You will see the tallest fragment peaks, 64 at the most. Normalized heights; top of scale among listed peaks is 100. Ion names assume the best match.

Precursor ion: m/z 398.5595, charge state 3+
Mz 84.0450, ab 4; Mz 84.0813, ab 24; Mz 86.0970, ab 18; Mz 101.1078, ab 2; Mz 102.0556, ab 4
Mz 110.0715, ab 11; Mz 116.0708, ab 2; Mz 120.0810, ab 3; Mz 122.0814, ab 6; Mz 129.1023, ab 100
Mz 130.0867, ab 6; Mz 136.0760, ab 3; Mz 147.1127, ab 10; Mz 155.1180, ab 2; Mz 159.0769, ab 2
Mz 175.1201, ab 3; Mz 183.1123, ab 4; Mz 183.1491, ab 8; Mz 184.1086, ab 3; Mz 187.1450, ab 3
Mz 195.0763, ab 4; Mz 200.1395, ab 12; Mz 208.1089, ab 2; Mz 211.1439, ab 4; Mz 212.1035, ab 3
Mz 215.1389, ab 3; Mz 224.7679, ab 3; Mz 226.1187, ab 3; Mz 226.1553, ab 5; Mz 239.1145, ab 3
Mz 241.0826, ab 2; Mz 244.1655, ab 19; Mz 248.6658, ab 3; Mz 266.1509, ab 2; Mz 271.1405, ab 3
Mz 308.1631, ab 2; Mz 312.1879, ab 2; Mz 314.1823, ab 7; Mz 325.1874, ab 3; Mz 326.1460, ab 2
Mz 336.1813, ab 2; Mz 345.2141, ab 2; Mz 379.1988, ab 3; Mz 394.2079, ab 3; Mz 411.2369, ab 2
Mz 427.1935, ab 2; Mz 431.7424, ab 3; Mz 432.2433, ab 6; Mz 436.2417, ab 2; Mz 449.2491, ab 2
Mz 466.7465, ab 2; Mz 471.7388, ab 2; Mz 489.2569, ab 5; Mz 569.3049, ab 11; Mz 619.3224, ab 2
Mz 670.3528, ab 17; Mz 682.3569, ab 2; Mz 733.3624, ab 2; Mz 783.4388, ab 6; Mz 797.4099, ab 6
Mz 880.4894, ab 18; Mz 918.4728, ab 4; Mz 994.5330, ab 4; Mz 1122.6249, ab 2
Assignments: y(1)-H2O (129.1023) | immonium K-NH3 (84.0813) | y(2) (244.1655) | y(8) (880.4894) | immonium L/I (86.0970) | y(6) (670.3528) | b(2) (200.1395) | y(5) (569.3049) | immonium H (110.0715) | y(1) (147.1127) | internal PL-CO (183.1491) | b(3) (314.1823) | y(4) (432.2433) | y(1)-NH3 (130.0867) | y(7) (783.4388) | y(2)-H2O (226.1553) | y(9)-NH3++ (489.2569) | y(9) (994.5330) | internal PL (211.1439) | b(2)-NH3 (183.1123) | internal LT (215.1389) | internal TH (239.1145) | internal NPL (325.1874) | internal LT-CO (187.1450) | y(8)-H2O++ (431.7424) | internal NP-CO (184.1086) | internal NP (212.1035) | b(4)-NH3 (394.2079) | y(10) (1122.6249) | y(3) (345.2141) | internal THS (326.1460) | internal THST (427.1935) | internal PLTH (449.2491) | b(4) (411.2369) | b(9)-H2O++ (466.7465) | immonium K (101.1078)
Rank 1: AKNPLTHSTPK
Confidence: 0.99
Not ruled out: n/a
Molecular formula: C52H88N16O16
Calculated monoisotopic mass: 1192.6564 Da
Bond coverage: 10 of 10
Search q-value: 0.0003
From protein: Large ribosomal subunit protein eL8B (RPL8B, P29453)

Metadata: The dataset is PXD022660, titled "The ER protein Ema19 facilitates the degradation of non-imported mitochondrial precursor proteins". The study covers Chlamydomonas reinhardtii and Saccharomyces cerevisiae. The sample: material: cell lysate; medium: full medium with 2% glucose; extract: GFP-Trap co-immunoprecipitation, on-bead tryptic digest. The sample was digested using trypsin. Analysis was carried out on Q Exactive HF. These are deconvoluted peaks, so an ion of higher charge, the precursor included, can appear at its 1+ m/z.